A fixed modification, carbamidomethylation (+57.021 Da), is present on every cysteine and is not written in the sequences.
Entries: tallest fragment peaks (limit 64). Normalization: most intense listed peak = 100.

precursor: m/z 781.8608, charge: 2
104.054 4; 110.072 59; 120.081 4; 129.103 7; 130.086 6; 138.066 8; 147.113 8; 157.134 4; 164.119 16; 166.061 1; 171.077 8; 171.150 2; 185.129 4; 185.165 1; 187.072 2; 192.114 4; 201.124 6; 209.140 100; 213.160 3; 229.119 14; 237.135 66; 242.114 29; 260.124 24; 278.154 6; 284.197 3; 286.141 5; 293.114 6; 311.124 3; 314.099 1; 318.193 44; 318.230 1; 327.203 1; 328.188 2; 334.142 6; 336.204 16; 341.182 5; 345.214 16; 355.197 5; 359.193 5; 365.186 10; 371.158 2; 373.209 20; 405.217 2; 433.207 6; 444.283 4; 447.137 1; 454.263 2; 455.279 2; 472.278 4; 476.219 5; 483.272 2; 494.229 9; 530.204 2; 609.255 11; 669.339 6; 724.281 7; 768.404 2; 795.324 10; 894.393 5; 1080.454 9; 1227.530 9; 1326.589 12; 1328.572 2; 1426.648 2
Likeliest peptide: HVVFGEVADDESMK
Certainty: 99%
Mods: none
Calculated mass: 1561.7083 Da
Mass error: -0.8 ppm
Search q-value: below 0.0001
Measured neutral mass: 1561.707 Da
Peak annotations: immonium M = 104.05, immonium H = 110.07, immonium F = 120.08, y1-18 = 129.10, y1-17 = 130.09, y1 = 147.11, int(GE) = 187.07, int(EV-28) = 201.12, a2 = 209.14, int(EV) = 229.12, b2 = 237.14, y2 = 278.15, int(GEV) = 286.14, b3-18 = 318.19, int(FGE) = 334.14, b3 = 336.20, y3 = 365.19, int(VFGE) = 433.21, int(DDES) = 447.14, a4 = 455.28, y4-18 = 476.22, b4 = 483.27, y4 = 494.23, y5 = 609.26, b6 = 669.34, y6 = 724.28, b7 = 768.40, y7 = 795.32, y8 = 894.39, y10 = 1080.45, y11 = 1227.53, y12 = 1326.59

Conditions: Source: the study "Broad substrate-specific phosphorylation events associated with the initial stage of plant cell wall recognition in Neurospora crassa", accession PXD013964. The analysed material came from Neurospora crassa. Digest: trypsin. The measurements were made on Q Exactive.